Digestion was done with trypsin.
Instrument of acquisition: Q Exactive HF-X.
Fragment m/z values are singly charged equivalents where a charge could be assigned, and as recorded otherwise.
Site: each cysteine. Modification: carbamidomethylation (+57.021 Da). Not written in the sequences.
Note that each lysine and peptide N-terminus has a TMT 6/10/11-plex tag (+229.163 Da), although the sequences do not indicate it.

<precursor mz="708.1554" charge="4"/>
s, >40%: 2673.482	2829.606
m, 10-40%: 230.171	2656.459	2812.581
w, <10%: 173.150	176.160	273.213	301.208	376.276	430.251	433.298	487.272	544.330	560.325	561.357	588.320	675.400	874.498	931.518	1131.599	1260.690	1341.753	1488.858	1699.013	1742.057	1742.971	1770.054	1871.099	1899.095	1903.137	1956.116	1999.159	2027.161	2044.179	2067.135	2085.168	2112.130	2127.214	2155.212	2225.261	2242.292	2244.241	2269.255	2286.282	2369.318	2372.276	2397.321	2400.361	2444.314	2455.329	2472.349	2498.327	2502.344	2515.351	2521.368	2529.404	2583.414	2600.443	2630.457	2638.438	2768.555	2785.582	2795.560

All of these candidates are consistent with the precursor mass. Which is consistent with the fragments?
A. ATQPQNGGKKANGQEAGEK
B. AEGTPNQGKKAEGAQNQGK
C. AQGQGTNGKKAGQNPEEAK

The answer is B, AEGTPNQGKKAEGAQNQGK. Totals of matched b and y ions: 3 for A, 25 for B and 3 for C.

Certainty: 99%
Peak identities: 376.276 = y1, 433.298 = y2, 561.357 = y3, 675.400 = y4, 874.498 = y6, 931.518 = y7, 1131.599 = y9, 1488.858 = y10, 1903.137 = y12, 2242.292 = y15, 2400.361 = y17, 2529.404 = y18, 301.208 = b1, 430.251 = b2, 487.272 = b3, 588.320 = b4, 1341.753 = b9, 1699.013 = b10, 1770.054 = b11, 1899.095 = b12, 1956.116 = b13, 2027.161 = b14, 2155.212 = b15, 2269.255 = b16, 2397.321 = b17, 544.330 = y3-NH3, 2127.214 = y14-H2O, 2225.261 = y15-NH3, 273.213 = a1, 560.325 = a4, 1742.057 = a11, 1871.099 = a12, 1999.159 = a14, 2369.318 = a17, 2829.606 = precursor, 230.171 = whole tag